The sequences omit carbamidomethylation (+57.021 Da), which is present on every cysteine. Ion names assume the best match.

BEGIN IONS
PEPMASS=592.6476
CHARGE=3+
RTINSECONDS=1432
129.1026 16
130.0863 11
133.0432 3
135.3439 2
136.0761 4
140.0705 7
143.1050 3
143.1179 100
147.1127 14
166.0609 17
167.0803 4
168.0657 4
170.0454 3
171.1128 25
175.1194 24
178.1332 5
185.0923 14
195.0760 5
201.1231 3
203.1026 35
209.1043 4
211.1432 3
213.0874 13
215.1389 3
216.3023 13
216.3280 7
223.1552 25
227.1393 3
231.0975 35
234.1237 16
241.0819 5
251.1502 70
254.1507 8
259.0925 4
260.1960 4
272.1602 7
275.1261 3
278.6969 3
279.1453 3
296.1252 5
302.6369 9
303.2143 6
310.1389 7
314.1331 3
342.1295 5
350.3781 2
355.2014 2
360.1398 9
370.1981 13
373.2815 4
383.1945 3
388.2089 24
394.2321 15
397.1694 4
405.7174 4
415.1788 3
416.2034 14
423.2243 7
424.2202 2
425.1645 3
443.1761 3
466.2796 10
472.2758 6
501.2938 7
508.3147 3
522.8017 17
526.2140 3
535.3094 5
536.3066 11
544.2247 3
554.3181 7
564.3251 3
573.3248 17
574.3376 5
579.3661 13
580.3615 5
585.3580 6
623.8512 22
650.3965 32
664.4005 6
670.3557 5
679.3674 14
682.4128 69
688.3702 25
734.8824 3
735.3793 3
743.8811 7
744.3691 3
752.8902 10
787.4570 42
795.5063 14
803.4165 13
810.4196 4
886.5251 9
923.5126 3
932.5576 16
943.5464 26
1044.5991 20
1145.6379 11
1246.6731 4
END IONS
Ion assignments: 136.0761 = Imm-Y; 143.1179 = a2; 171.1128 = b2; 175.1194 = y1; 185.0923 = int TT-H2O; 203.1026 = int TT; 209.1043 = int HA; 213.0874 = int TE-H2O; 215.1389 = int IT; 231.0975 = int TE; 241.0819 = int EE-H2O; 254.1507 = b3-H2O; 259.0925 = int EE; 272.1602 = b3; 303.2143 = y2; 342.1295 = int TEE-H2O; 360.1398 = int TEE; 383.1945 = b4-H2O; 394.2321 = y6^2; 466.2796 = y3; 472.2758 = y8^2; 522.8017 = y9^2; 564.3251 = y10-H2O^2; 573.3248 = y10^2; 579.3661 = y4; 623.8512 = y11^2; 650.3965 = y5; 679.3674 = y12-H2O^2; 688.3702 = y12^2; 743.8811 = y13-H2O^2; 752.8902 = y13^2; 787.4570 = y6; 803.4165 = y14^2; 886.5251 = y7; 943.5464 = y8; 1044.5991 = y9; 1145.6379 = y10
Candidate sequences: {"GITEETTTGVHALYKR": "99%"}
Molecular formula: C77H126N22O26
Calculated mass: 1774.9214 Da
Error: -0.2 ppm
Intensity explained: 53%
Cleavages seen: 14 of 15
Species: Echinococcus multilocularis
Precursor neutral mass: 1774.921 Da
Likely co-fragmented peptide: LHHLPPDLLK (2+, m/z 591.85): 147.1127 = y1; 251.1502 = b2; 260.1960 = y2; 373.2815 = y3; 388.2089 = b3; 501.2938 = b4; 585.3580 = y5; 682.4128 = y6; 923.5126 = b8; 932.5576 = y8

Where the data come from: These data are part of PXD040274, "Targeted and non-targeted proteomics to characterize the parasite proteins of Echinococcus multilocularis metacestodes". The sample analysed here came from Echinococcus multilocularis. Digestion protease: trypsin. MS/MS fragmentation: HCD.